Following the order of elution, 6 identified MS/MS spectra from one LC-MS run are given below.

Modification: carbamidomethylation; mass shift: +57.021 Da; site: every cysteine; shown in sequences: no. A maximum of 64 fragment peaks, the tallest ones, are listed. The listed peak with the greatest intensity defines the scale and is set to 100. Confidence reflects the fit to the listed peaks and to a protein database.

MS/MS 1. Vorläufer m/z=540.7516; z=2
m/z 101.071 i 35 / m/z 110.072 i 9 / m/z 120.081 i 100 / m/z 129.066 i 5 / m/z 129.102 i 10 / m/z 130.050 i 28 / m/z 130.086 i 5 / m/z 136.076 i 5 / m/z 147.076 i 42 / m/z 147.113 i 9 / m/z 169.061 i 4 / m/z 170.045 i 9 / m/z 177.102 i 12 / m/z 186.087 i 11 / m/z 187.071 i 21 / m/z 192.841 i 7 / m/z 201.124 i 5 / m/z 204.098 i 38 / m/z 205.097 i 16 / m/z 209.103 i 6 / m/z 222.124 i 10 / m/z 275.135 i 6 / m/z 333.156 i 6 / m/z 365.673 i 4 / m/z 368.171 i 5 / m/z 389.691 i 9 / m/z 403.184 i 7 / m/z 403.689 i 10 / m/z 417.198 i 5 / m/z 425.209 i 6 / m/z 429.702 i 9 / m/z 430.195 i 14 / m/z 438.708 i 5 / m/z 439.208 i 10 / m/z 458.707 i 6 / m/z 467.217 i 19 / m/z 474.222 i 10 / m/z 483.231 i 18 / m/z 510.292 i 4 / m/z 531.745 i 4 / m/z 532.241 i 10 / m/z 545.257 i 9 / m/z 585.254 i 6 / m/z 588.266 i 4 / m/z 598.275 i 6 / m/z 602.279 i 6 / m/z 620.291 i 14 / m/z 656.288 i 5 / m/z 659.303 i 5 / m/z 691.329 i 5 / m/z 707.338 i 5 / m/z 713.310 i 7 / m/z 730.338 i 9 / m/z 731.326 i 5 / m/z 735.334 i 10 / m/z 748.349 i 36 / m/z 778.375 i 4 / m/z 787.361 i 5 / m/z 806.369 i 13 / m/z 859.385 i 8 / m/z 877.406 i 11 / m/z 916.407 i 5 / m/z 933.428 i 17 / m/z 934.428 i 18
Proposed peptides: {"FGQGAHHAAGQ": "near certain"}
Calculated monoisotopic mass: 1079.4897 Da
Mass error: -1.0 ppm
Explained intensity: 75%
From protein: Suprabasin (SBSN, Q6UWP8)
Taxon: Homo sapiens
Measured neutral mass: 1079.489 Da
Fragment ions: y1 (147.076), y2 (204.098), y3 (275.135), y5 (483.231), y6 (620.291), y7 (691.329), y8 (748.349), y9^2+ (438.708), y10 (933.428), y10^2+ (467.217), b2 (205.097), b3 (333.156), b6 (598.275), b7 (735.334), b7^2+ (368.171), b8 (806.369), b8^2+ (403.689), b9 (877.406), b9^2+ (439.208), b10 (934.428), y1-H2O (129.066), y1-NH3 (130.050), y2-H2O (186.087), y2-NH3 (187.071), y8-NH3 (731.326), b10-H2O^2+ (458.707), a2 (177.102), a7 (707.338), a8 (778.375), parent-H2O^2+ (531.745), parent-NH3^2+ (532.241), internal AH (209.103), internal GAHH (403.184), internal AHHA (417.198), imm(Q) (101.071), imm(H) (110.072), imm(F) (120.081)

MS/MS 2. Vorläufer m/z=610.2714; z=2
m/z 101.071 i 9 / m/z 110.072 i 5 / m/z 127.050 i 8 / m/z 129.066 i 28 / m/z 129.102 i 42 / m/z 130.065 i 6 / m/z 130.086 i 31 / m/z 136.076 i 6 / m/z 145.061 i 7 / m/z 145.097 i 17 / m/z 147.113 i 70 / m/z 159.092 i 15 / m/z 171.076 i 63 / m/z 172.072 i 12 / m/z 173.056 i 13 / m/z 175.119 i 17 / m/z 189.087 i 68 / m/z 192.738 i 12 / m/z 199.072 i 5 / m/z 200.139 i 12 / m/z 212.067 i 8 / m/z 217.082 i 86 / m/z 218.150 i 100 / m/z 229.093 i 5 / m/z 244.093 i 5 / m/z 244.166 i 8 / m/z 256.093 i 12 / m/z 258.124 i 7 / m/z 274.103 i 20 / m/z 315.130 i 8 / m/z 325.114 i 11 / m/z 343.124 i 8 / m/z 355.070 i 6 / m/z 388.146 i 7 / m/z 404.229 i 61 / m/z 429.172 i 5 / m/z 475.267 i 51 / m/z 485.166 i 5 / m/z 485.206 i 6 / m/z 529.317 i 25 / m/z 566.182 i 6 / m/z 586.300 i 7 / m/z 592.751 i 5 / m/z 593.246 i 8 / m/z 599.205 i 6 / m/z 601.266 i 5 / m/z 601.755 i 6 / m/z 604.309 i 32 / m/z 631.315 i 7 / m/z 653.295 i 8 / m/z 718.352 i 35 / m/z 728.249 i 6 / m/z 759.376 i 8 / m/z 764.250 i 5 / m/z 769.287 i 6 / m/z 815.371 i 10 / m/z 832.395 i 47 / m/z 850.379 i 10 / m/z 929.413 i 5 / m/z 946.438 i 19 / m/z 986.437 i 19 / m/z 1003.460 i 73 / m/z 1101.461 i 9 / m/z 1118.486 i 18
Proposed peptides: {"TDGNNNEAWAK": "near certain"}
Calculated monoisotopic mass: 1218.5265 Da
Mass error: +1.4 ppm
Explained intensity: 76%
From protein: Lactotransferrin (LTF, P02788)
Taxon: Homo sapiens
Measured neutral mass: 1218.528 Da
Fragment ions: y1 (147.113), y2 (218.150), y3 (404.229), y4 (475.267), y5 (604.309), y6 (718.352), y7 (832.395), y8 (946.438), y9 (1003.460), y10 (1118.486), b2 (217.082), b3 (274.103), b4 (388.146), y1-H2O (129.102), y1-NH3 (130.086), y2-H2O (200.139), y5-H2O (586.300), y7-NH3 (815.371), y8-NH3 (929.413), y9-NH3 (986.437), y10-NH3 (1101.461), b2-H2O (199.072), b3-H2O (256.093), b5-NH3 (485.166), b6-NH3 (599.205), b7-NH3 (728.249), a2 (189.087), parent-H2O^2+ (601.266), parent-NH3^2+ (601.755), internal DG-CO (145.061), internal GN (172.072), internal DG (173.056), internal NN (229.093), internal NE (244.093), internal AW (258.124), internal NEA (315.130), internal NNEA (429.172), imm(W) (159.092)

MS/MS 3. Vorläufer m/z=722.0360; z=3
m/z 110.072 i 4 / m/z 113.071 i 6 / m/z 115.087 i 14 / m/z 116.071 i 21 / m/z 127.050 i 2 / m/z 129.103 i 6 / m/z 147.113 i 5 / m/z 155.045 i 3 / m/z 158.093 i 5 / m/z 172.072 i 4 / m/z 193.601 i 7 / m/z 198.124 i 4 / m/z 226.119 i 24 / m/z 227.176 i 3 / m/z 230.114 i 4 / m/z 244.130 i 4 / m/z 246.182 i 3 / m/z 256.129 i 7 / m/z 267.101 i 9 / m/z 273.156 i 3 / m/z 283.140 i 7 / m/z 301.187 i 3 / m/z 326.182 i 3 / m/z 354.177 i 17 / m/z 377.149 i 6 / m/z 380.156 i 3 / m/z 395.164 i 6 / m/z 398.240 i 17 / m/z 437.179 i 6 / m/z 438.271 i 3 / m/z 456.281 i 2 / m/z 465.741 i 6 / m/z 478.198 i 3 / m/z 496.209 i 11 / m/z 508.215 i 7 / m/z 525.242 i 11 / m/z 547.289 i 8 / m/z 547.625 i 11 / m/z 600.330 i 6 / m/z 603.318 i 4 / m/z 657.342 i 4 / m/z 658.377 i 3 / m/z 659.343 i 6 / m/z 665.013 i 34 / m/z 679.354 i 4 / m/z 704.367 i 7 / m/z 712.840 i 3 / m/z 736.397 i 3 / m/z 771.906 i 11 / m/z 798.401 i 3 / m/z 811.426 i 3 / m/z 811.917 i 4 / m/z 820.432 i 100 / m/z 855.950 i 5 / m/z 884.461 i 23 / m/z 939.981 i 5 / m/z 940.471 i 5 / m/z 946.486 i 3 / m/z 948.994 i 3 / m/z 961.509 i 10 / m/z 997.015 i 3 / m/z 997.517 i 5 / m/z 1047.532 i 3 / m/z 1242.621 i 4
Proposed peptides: {"GNPQGAPPQGGNKPQGPPSPPGK": "near certain"}
Calculated monoisotopic mass: 2163.0821 Da
Mass error: +1.9 ppm
Explained intensity: 62%
From protein: Basic salivary proline-rich protein 2 (PRB2, P02812)
Taxon: Homo sapiens
Measured neutral mass: 2163.086 Da
Fragment ions: y1 (147.113), y3 (301.187), y4 (398.240), y8 (736.397), y10 (961.509), y14^2+ (659.343), y16^2+ (771.906), y17^2+ (820.432), y18^2+ (855.950), y19^2+ (884.461), y21^2+ (997.015), y21^3+ (665.013), b2 (172.072), b6 (525.242), y1-H2O (129.103), y17-H2O^2+ (811.426), y17-NH3^2+ (811.917), y20-NH3^2+ (939.981), b2-NH3 (155.045), b4-NH3 (380.156), b5-NH3 (437.179), b6-NH3 (508.215), internal PQ-CO (198.124), internal PQ (226.119), internal PQG (283.140), internal PQGA (354.177), y21^2+ isotope (997.517)

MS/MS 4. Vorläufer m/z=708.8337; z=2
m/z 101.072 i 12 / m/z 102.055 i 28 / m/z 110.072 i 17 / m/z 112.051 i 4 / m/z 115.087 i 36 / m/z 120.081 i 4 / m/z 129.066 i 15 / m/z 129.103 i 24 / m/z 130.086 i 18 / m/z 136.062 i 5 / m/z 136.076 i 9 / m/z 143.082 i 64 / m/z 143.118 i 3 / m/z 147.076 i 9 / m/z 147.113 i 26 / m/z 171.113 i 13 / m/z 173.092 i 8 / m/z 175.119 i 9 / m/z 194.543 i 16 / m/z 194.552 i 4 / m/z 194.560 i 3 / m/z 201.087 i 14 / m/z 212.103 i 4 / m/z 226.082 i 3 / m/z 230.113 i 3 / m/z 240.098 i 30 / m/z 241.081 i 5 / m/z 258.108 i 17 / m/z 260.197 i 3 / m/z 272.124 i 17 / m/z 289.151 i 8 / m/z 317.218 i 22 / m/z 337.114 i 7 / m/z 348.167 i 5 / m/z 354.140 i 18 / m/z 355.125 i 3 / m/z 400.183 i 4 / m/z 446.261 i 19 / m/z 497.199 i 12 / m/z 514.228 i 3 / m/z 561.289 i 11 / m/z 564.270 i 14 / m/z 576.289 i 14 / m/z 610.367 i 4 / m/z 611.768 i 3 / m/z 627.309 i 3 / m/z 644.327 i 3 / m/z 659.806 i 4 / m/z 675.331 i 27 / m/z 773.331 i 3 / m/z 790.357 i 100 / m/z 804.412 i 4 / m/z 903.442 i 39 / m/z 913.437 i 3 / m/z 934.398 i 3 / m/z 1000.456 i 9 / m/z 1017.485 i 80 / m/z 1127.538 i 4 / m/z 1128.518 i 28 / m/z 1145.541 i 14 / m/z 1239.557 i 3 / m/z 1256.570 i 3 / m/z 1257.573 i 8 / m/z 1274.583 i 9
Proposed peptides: {"AAEQNLDNDEGLK": "near certain"}
Calculated monoisotopic mass: 1415.6529 Da
Mass error: -0.0 ppm
Explained intensity: 79%
From protein: Programmed cell death 6-interacting protein (PDCD6IP, Q8WUM4)
Taxon: Homo sapiens
Measured neutral mass: 1415.653 Da
Fragment ions: y1 (147.113), y2 (260.197), y3 (317.218), y4 (446.261), y5 (561.289), y6 (675.331), y7 (790.357), y8 (903.442), y9 (1017.485), y10 (1145.541), y11 (1274.583), b2 (143.082), b3 (272.124), b4 (400.183), b5 (514.228), b6 (627.309), y1-H2O (129.103), y1-NH3 (130.086), y7-NH3 (773.331), y9-NH3 (1000.456), y10-H2O (1127.538), y10-NH3 (1128.518), y10-H2O^2+ (564.270), y11-H2O (1256.570), b5-NH3 (497.199), a2 (115.087), internal GL-CO (143.118), internal GL (171.113), internal AE-CO (173.092), internal AE (201.087), internal EQ-CO (230.113), internal EQ-H2O (240.098), internal EQ (258.108), imm(Q) (101.072), imm(E) (102.055)

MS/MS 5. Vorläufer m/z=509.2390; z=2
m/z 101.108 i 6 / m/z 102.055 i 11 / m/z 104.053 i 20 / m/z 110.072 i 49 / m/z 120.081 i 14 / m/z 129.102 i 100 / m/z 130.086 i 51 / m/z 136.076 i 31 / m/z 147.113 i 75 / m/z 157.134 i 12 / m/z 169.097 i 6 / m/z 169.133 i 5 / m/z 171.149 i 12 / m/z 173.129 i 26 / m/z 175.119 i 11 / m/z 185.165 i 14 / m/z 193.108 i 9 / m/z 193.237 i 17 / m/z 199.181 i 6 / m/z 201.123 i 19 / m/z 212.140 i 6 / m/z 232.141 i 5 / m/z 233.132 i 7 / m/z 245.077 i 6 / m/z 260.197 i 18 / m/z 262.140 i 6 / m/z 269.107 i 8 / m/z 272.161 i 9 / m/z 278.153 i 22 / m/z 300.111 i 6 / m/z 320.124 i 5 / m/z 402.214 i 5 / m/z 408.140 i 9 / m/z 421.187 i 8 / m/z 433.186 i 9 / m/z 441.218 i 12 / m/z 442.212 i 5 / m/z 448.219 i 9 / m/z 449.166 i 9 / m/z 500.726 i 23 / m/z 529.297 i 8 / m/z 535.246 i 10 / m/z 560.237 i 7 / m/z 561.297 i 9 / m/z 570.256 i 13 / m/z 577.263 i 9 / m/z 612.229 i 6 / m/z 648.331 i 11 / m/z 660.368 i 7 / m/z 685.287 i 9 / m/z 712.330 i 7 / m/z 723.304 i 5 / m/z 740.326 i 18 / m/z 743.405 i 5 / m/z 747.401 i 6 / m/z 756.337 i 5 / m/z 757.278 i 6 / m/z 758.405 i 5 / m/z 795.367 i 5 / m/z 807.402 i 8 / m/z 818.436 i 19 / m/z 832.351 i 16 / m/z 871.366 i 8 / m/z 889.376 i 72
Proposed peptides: {"KGFDEYMK": "near certain"}
Calculated monoisotopic mass: 1016.4637 Da
Mass error: -0.3 ppm
Explained intensity: 60%
From protein: Fatty acid-binding protein 5 (FABP5, Q01469)
Taxon: Homo sapiens
Measured neutral mass: 1016.463 Da
Fragment ions: y1 (147.113), y2 (278.153), y3 (441.218), y4 (570.256), y5 (685.287), y6 (832.351), y7 (889.376), b4 (448.219), b5 (577.263), b6 (740.326), b7 (871.366), y1-H2O (129.102), y1-NH3 (130.086), b2-NH3 (169.097), b5-NH3 (560.237), b6-NH3 (723.304), a1 (101.108), a6 (712.330), parent-NH3^2+ (500.726), internal DE (245.077), internal GFD (320.124), internal DEY (408.140), internal GFDE (449.166), imm(E) (102.055), imm(M) (104.053), imm(F) (120.081), imm(Y) (136.076)

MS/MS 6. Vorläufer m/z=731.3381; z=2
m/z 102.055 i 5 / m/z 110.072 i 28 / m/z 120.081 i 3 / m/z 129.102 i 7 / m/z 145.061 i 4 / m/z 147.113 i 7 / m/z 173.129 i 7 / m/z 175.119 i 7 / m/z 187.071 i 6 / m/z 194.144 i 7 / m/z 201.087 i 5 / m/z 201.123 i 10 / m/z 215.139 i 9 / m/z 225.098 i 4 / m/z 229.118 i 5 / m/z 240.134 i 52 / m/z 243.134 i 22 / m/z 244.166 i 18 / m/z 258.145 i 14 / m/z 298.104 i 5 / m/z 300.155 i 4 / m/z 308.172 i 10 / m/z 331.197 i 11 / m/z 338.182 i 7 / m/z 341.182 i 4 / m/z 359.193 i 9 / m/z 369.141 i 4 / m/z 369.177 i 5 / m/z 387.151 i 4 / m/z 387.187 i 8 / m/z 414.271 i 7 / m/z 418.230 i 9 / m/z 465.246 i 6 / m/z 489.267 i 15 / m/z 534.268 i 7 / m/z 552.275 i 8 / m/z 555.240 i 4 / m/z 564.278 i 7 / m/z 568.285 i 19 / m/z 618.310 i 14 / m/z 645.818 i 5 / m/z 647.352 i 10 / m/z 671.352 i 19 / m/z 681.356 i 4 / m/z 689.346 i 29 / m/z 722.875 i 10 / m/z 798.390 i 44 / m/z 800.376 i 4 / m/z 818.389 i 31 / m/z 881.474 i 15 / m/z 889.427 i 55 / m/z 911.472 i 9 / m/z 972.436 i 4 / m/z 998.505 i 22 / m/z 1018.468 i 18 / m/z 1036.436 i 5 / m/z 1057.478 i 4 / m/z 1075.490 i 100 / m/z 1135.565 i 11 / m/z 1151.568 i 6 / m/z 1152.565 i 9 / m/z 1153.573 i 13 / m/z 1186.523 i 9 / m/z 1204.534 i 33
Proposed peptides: {"GSLEGEAEAEASSPK": "near certain"}
Calculated monoisotopic mass: 1460.6631 Da
Mass error: -1.0 ppm
Explained intensity: 62%
From protein: Neuroblast differentiation-associated protein AHNAK (AHNAK, Q09666)
Taxon: Homo sapiens
Measured neutral mass: 1460.662 Da
Fragment ions: y1 (147.113), y2 (244.166), y3 (331.197), y4 (418.230), y5 (489.267), y6 (618.310), y7 (689.346), y8 (818.389), y9 (889.427), y10 (1018.468), y11 (1075.490), y12 (1204.534), b2 (145.061), b3 (258.145), b4 (387.187), y1-H2O (129.102), y8-H2O (800.376), y11-H2O (1057.478), y12-H2O (1186.523), b3-H2O (240.134), b4-H2O (369.177), b6-H2O (555.240), a4 (359.193), internal SL-CO (173.129), internal EG (187.071), internal EA (201.087), internal SL (201.123), internal LE-CO (215.139), internal LE (243.134), internal LEG (300.155), internal EGEA (387.151), imm(E) (102.055)

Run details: Taxonomy: Homo sapiens. Fragmentation mode: HCD.